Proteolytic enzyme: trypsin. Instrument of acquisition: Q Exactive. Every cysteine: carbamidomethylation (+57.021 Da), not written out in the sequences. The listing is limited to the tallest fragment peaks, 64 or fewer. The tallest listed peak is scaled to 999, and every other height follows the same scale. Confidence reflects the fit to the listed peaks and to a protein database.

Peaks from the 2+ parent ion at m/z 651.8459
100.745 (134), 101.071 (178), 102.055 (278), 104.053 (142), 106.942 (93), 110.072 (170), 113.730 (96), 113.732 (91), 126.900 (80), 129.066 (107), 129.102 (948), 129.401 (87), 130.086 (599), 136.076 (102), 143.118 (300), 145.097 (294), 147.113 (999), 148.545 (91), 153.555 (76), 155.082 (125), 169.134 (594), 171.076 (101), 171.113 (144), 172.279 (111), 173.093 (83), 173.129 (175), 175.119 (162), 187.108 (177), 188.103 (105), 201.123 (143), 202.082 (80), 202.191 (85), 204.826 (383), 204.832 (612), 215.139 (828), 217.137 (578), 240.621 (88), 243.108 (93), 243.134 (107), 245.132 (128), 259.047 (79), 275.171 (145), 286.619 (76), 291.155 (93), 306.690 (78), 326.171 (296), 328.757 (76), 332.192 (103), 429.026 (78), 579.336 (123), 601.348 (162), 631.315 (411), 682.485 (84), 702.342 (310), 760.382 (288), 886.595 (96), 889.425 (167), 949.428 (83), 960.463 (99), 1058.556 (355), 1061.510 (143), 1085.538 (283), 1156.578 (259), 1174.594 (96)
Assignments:
102.055 immonium E
104.053 immonium M
129.102 y1-H2O
130.086 y1-NH3
147.113 y1
201.123 y2-NH3
202.082 int(GSG)
217.137 a2
245.132 b2
275.171 y3
332.192 y4
601.348 b5
702.342 y8
1058.556 y11
1085.538 b11
1156.578 b12
Candidate: LMSLRPEGSGGAK 99%
Theoretical neutral mass: 1301.6762 Da; Error: +0.8 ppm; Cleavages seen: 6 of 12; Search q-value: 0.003; Neutral mass: 1301.677 Da; Stretches of unproven order: L1-M2, S3-R5, P6-S9